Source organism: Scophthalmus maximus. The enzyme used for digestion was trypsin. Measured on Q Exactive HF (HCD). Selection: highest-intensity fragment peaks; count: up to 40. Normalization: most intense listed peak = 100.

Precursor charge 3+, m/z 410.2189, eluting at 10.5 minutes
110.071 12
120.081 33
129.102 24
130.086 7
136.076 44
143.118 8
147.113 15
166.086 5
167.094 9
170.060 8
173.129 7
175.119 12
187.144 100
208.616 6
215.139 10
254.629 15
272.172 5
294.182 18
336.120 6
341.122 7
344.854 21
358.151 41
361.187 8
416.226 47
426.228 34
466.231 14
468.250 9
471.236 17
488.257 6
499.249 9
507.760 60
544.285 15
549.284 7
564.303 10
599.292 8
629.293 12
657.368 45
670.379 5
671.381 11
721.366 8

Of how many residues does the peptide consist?
A total of 10 residues.

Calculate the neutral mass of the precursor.
Neutral mass = 3 × (m/z − 1.00728) = 1227.635 Da.

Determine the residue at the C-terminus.
R = arginine.

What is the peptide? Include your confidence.
TIYH[Carbamidomethyl]LQPSGR
Confidence: high, 90%
Could also be: none in contention

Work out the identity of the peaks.
175.119 → y1+
416.226 → y4+
208.616 → y4++
544.285 → y5+
657.368 → y6+
426.228 → y7++
507.760 → y8++
564.303 → y9++
215.139 → b2+
187.144 → a2+
358.151 → YH[Carbamidomethyl] internal
471.236 → IYH[Carbamidomethyl] internal
599.292 → YH[Carbamidomethyl]LQ internal
110.071 → immonium H
136.076 → immonium Y